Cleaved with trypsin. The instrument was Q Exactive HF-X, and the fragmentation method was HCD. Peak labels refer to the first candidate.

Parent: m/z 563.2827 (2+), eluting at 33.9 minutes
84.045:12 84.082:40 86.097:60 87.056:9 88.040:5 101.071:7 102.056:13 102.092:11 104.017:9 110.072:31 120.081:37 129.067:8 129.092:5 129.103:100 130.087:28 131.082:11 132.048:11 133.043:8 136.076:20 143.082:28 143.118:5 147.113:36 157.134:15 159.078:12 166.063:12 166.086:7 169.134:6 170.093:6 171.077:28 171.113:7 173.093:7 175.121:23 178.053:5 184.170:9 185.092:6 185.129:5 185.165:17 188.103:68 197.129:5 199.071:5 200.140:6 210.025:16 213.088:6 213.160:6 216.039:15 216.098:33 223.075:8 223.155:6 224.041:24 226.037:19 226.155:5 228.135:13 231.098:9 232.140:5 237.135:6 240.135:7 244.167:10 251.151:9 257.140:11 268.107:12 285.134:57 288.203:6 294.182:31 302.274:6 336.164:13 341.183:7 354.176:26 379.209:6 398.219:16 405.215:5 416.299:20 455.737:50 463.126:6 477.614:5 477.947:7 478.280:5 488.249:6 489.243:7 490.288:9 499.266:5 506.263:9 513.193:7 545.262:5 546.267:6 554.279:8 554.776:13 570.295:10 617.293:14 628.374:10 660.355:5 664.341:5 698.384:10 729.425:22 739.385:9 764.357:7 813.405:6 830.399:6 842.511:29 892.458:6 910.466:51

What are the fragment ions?
immonium E-H2O 84.045 | immonium K-NH3 84.082 | a1 87.056 | immonium D 88.040 | immonium E 102.056 | immonium F 120.081 | y1-H2O 129.103 | y1-NH3 130.087 | y1 147.113 | a2 188.103 | b2-NH3 199.071 | b2 216.098 | y2 294.182 | y5-NH3++ 341.183 | y3-H2O 405.215 | y7++ 455.737 | internal-PDKF 488.249 | y8++ 506.263 | precursor-H2O++ 554.279 | precursor-NH3++ 554.776 | y4 570.295 | internal-PDKFE 617.293 | y5 698.384 | y6 813.405 | y7-H2O 892.458 | y7 910.466

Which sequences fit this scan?
1. NTPDKFEFK - 0.99
Likely co-fragmented peptide: FHITPDLRK (2+), giving b2 285.134 | b3 398.219 | y3 416.299 | b4 499.266 | y5 628.374 | y6 729.425 | y7 842.511